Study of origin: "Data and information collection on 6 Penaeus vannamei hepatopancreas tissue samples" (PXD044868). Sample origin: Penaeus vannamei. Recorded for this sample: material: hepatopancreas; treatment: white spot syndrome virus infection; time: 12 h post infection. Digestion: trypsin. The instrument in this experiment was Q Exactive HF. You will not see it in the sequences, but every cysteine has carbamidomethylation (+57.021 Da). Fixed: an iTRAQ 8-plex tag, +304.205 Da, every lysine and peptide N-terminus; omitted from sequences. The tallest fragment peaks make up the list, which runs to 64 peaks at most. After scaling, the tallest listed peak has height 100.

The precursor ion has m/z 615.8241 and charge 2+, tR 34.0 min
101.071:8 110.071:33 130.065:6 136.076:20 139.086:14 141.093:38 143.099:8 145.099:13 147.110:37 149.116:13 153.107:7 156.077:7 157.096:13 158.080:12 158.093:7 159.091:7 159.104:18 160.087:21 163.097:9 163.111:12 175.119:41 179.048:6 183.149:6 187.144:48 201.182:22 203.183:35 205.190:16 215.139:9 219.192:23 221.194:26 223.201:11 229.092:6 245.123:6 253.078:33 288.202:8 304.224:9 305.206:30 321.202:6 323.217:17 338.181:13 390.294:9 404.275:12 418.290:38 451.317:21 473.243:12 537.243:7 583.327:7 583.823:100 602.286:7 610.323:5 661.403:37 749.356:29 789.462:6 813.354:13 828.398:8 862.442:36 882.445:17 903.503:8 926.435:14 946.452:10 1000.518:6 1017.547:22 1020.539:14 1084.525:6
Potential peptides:
1) IFEGAM(+15.99)SR: 45%
Matched peaks:
y1-NH3+ 158.093
y1+ 175.119
y2-NH3+ 245.123
b1+ 418.290
y5-CH4SO+ 473.243
y5+ 537.243
p-CH4SO++ 583.823
y6-CH4SO+ 602.286
y7-CH4SO+ 749.356
y7+ 813.354